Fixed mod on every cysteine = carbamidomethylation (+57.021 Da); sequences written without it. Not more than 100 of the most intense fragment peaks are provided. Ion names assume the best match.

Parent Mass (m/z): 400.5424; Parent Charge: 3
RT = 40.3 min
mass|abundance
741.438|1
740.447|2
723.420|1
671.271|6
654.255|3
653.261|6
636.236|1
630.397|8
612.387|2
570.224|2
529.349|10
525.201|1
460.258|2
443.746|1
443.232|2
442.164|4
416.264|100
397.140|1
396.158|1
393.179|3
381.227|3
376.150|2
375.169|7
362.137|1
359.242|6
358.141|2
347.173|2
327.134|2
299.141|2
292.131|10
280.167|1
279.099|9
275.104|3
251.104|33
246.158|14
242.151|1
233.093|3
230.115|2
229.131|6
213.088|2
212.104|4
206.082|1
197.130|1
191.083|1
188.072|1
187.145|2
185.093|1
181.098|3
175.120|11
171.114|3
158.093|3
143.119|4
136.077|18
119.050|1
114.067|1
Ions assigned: 175.120 y1 +R, 246.158 y2 +A, 359.242 y3 +L, 416.264 y4 +G, 529.349 y5 +L, 630.397 y6 +T, 279.099 b2 +DY, 442.164 b3 +Y, 570.224 b4 +Q, 671.271 b5 +T, 158.093 y1-NH3, 229.131 y2-NH3, 612.387 y6-H2O, 740.447 y7-H2O, 653.261 b5-H2O, 251.104 a2, 143.119 int. LG-CO, 171.114 int. LG, 212.104 int. QT-H2O, 230.115 int. QT, 242.151 int. GLA, 292.131 int. YQ, 299.141 int. YY-CO, 327.134 int. YY, 375.169 int. YQT-H2O, 393.179 int. YQT, 136.077 Y immonium
Candidates, best first:
* DYYQTLGLAR: very high, 99%
Formula: C54H82N14O17; Monoisotopic mass: 1198.5982 Da; Error: +5.9 ppm; Cleavages seen: 8 of 9; Taxon: Homo sapiens; Residues whose order the peaks leave open: D1-Y2

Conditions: Species of origin: Homo sapiens. Proteins were cut into peptides with trypsin. Frag. method: HCD.